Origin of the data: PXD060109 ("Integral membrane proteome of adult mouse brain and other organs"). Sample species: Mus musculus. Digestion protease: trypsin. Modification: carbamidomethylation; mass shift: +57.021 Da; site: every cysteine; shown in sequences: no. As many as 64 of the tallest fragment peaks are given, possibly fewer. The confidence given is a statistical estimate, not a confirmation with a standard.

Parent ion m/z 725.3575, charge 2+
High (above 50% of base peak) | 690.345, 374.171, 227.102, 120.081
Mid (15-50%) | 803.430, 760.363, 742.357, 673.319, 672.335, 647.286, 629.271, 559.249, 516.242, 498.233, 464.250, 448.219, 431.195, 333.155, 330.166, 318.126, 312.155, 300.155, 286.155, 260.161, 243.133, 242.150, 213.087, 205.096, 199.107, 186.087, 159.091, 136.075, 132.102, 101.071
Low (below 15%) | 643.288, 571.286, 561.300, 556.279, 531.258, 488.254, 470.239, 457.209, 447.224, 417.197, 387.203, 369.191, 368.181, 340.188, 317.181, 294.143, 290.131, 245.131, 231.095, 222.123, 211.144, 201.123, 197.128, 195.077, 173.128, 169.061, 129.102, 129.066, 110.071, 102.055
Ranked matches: {"ETVWMLPEFGQL": 0.99}
Chemical formula: C68H100N14O19S; Error: -0.4 ppm; Bond coverage: 9 of 11; Specificity: one end was not made by the enzyme; Stretches of unproven order: E1-T2, P7-E8
Interpreted peaks:
imm. Q: 101.071
a1: 102.055
imm. F: 120.081
y1: 132.102
imm. W: 159.091
internal TV-CO: 173.128
internal GQ: 186.087
internal PE-CO: 199.107
internal TV: 201.123
internal FG: 205.096
internal LP: 211.144
b2-H2O: 213.087
internal PE: 227.102
b2: 231.095
y2-H2O: 242.150
y2-NH3: 243.133
internal ML: 245.131
y2: 260.161
internal VW: 286.155
internal WM-CO: 290.131
y3-NH3: 300.155
b3-H2O: 312.155
y3: 317.181
internal WM: 318.126
b3: 330.166
internal FGQ: 333.155
internal LPE: 340.188
internal TVW-H2O: 369.191
internal PEF: 374.171
internal TVW: 387.203
internal VWM: 417.197
internal PEFG: 431.195
y4-NH3: 447.224
y4: 464.250
a4: 488.254
b4-H2O: 498.233
b4: 516.242
internal PEFGQ: 559.249
b5-H2O: 629.271
b5: 647.286
y6-H2O: 672.335
y6-NH3: 673.319
y6: 690.345
b6-H2O: 742.357
b6: 760.363
y7: 803.430